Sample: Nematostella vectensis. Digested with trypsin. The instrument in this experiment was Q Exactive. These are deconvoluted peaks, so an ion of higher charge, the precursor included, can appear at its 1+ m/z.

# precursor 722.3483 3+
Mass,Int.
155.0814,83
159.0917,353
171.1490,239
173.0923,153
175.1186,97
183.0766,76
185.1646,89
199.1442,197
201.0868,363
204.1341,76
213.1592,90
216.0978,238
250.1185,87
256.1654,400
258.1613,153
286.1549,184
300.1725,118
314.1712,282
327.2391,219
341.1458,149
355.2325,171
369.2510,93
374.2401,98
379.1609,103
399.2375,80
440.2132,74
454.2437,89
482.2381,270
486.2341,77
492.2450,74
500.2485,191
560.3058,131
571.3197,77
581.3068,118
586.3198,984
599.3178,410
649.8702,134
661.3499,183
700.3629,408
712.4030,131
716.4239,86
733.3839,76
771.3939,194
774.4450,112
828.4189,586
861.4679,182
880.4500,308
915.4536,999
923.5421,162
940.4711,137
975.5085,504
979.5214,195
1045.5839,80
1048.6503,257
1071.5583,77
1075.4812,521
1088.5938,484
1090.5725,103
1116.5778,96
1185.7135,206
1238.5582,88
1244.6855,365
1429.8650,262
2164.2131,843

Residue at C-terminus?
Lysine (K).

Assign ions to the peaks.
159.0917 W immonium, 173.0923 a2, 183.0766 b2-H2O, 185.1646 int. VI-CO, 201.0868 b2, 213.1592 int. VI, 216.0978 int. TN, 258.1613 int. WV-CO, 286.1549 int. WV, 300.1725 int. IW, 314.1712 b3, 341.1458 int. PDQ, 374.2401 y3, 379.1609 int. TNY, 399.2375 int. IWV, 440.2132 int. PDQV, 482.2381 b4-H2O, 492.2450 int. ITNY, 500.2485 b4, 571.3197 a5, 581.3068 b5-H2O, 586.3198 y5, 599.3178 b5, 700.3629 y6, 712.4030 b6, 771.3939 y7, 828.4189 y8, 915.4536 y9, 1075.4812 y10, 1238.5582 y11

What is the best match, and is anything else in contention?
EAIWVITNYC[+57.0215]SGANPDQVK (prob. 0.99)

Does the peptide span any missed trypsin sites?
None.